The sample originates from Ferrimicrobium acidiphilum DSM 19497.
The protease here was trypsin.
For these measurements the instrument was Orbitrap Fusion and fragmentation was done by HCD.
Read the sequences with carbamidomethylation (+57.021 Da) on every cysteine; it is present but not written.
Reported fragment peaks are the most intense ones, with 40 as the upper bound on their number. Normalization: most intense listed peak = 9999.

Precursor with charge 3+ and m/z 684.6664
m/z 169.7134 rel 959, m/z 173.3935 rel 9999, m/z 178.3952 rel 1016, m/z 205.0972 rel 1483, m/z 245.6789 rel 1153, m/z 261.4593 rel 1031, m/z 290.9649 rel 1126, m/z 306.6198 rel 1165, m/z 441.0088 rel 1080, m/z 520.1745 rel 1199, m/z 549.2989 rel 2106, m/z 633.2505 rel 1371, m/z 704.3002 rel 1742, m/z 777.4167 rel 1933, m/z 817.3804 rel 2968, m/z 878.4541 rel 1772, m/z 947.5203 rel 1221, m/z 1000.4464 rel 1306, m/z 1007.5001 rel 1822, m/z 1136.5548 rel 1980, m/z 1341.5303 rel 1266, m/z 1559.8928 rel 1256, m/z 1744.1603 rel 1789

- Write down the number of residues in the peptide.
  19 residues in total.

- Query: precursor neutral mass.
  That works out to 2050.977 Da: (m/z − 1.00728) × 3.

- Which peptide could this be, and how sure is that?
  #1 ADM(ox)DALALVEETDLPFASK | 99%

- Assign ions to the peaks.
  y_5 549.2989; y_7 777.4167; y_8 878.4541; y_9 1007.5001; y_10 1136.5548; b_5 520.1745; b_6 633.2505; b_7 704.3002; b_8 817.3804

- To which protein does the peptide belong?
  Putative hydrolase YxeP (yxeP, A0A0D8FXT0), residues 81 to 99.

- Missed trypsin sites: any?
  Missed sites: 0.

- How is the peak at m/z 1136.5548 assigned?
  m/z 1136.5548 is due to y_10, that is, the last 10 residues (EETDLPFASK), charge 1+.

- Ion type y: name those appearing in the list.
  y5, y7, y8, y9 and y10.